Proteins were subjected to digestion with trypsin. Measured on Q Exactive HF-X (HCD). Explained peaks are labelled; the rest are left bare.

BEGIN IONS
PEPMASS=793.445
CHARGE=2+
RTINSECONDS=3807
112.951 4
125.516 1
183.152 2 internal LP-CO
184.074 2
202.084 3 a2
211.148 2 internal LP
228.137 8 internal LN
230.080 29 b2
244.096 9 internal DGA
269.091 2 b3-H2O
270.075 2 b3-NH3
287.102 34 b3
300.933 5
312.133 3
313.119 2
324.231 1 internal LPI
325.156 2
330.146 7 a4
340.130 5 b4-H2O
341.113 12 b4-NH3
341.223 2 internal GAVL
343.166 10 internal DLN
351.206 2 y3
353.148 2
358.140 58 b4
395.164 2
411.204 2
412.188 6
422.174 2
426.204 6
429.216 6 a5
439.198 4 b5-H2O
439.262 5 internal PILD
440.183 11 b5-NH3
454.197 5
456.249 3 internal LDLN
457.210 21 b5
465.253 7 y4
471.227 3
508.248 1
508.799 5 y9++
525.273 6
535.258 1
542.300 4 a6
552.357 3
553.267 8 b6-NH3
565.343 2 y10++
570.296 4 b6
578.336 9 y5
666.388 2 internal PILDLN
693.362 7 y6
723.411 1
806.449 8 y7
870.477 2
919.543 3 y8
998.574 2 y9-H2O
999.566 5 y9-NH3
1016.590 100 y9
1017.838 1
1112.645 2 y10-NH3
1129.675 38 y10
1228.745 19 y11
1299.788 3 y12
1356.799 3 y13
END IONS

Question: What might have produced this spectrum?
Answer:
#1 NDGAVLPILDLNGFK, almost certain, 99%

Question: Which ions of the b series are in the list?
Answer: b2, b3, b4, b5 and b6.

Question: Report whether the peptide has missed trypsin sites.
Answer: None.

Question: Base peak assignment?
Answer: The peak at m/z 1016.590 is the ion y9, which here means the last 9 residues (PILDLNGFK), charge 1+.

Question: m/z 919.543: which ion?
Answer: Identity of m/z 919.543: y8 - the last 8 residues (ILDLNGFK), charge 1+.